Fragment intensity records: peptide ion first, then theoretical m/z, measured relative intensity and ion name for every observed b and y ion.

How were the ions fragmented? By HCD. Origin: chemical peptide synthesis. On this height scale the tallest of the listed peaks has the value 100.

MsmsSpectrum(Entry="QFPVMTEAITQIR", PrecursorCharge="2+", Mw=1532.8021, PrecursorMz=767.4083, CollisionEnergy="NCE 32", peak_list={175.119: (22.9, "y1"), 276.134: (14.2, "b2"), 288.203: (6.1, "y2"), 416.262: (3.3, "y3"), 517.309: (26.5, "y4"), 629.845: (13.0, "y11²⁺"), 630.393: (11.7, "y5"), 701.430: (31.0, "y6"), 830.473: (32.1, "y7"), 931.521: (59.5, "y8"), 1062.561: (66.8, "y9"), 1161.630: (17.8, "y10"), 1258.682: (100.0, "y11")})

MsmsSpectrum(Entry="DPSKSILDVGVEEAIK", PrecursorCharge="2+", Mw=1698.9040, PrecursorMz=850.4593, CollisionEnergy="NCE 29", peak_list={147.113: (29.9, "y1"), 213.087: (11.4, "b2"), 260.197: (11.4, "y2"), 300.119: (12.2, "b3"), 331.234: (9.0, "y3"), 428.214: (17.2, "b4"), 460.277: (8.1, "y4"), 515.246: (6.1, "b5"), 589.319: (10.3, "y5"), 628.330: (6.0, "b6"), 685.346: (5.7, "b13²⁺"), 700.903: (16.2, "y13²⁺"), 741.414: (20.3, "b7"), 744.419: (22.5, "y14²⁺"), 745.409: (23.6, "y7"), 792.946: (100.0, "y15²⁺"), 844.477: (28.8, "y8"), 856.441: (8.2, "b8"), 955.509: (12.0, "b9"), 959.504: (35.3, "y9"), 1012.531: (9.1, "b10"), 1072.589: (41.2, "y10"), 1111.599: (6.5, "b11"), 1185.672: (19.2, "y11"), 1272.705: (61.3, "y12"), 1440.722: (6.3, "b14"), 1487.832: (9.2, "y14"), 1553.806: (7.9, "b15")})

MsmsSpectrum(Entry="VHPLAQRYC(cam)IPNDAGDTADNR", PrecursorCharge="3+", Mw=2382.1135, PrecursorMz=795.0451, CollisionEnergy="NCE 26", peak_list={175.119: (1.9, "y1"), 237.135: (30.3, "b2"), 289.162: (6.6, "y2"), 563.285: (1.5, "b9²⁺"), 573.245: (3.0, "y11²⁺"), 576.274: (3.3, "y5"), 619.827: (1.2, "b10²⁺"), 748.322: (1.3, "y7"), 819.359: (3.8, "y8"), 933.413: (1.4, "y16²⁺"), 968.932: (1.4, "y17²⁺"), 1025.474: (2.5, "y18²⁺"), 1074.000: (100.0, "y19²⁺"), 1145.482: (4.4, "y11"), 1238.646: (1.4, "b10")})

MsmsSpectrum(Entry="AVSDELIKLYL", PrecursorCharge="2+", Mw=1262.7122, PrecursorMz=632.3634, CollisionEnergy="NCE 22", peak_list={132.102: (28.4, "y1"), 171.113: (48.0, "b2"), 258.145: (9.2, "b3"), 295.165: (52.2, "y2"), 373.172: (6.4, "b4"), 408.249: (8.5, "y3"), 428.742: (8.3, "b8²⁺"), 485.284: (18.8, "b9²⁺"), 502.214: (13.2, "b5"), 536.344: (49.0, "y4"), 547.311: (20.1, "y9²⁺"), 566.816: (29.5, "b10²⁺"), 596.845: (3.1, "y10²⁺"), 615.298: (23.7, "b6"), 649.428: (33.2, "y5"), 728.383: (30.5, "b7"), 762.512: (20.3, "y6"), 856.477: (19.6, "b8"), 891.555: (12.0, "y7"), 969.562: (100.0, "b9"), 1006.582: (12.5, "y8"), 1093.614: (77.9, "y9"), 1132.625: (34.8, "b10")})

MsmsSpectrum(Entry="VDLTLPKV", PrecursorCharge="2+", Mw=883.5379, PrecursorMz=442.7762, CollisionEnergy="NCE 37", peak_list={118.086: (5.8, "y1"), 215.103: (22.5, "b2"), 246.181: (24.7, "y2"), 328.187: (1.9, "b3"), 343.234: (100.0, "y3"), 429.234: (1.3, "b4"), 456.318: (11.1, "y4"), 557.366: (5.8, "y5"), 670.450: (4.0, "y6"), 767.466: (1.5, "b7"), 785.477: (6.3, "y7")})